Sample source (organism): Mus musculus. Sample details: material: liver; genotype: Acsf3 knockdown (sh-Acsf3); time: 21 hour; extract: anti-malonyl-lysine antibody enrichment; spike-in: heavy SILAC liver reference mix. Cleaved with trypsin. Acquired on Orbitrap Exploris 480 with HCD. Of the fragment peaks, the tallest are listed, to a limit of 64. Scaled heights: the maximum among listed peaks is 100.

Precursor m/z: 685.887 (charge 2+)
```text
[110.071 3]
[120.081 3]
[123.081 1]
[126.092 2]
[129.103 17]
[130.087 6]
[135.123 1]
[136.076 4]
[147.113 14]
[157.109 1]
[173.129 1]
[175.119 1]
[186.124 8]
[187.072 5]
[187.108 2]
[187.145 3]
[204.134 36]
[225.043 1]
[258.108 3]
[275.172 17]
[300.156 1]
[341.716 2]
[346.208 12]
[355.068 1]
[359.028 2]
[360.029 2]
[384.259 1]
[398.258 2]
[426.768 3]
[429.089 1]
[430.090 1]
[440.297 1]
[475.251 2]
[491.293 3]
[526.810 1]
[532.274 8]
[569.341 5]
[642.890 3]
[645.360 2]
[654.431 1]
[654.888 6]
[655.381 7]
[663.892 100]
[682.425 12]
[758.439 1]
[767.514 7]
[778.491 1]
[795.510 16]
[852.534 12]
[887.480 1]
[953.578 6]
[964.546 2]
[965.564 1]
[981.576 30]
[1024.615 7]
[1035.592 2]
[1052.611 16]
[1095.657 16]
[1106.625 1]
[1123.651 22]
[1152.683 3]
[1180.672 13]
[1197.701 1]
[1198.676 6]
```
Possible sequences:
  RLK[Malonyl]ELIGEAAGK, probability 99%
Explained intensity: 28%
Backbone bonds with an ion: 9 of 11
Protein: Argininosuccinate lyase (Asl, Q91YI0)
Stretches of unproven order: R1-K3
Peak annotations: 129.103: y1-H2O; 130.087: y1-NH3; 147.113: y1; 186.124: y2-H2O; 187.108: y2-NH3; 204.134: y2; 258.108: int GEA; 275.172: y3; 300.156: int IGE; 346.208: y4; 475.251: y5; 532.274: y6; 645.360: y7; 758.439: y8; 887.480: y9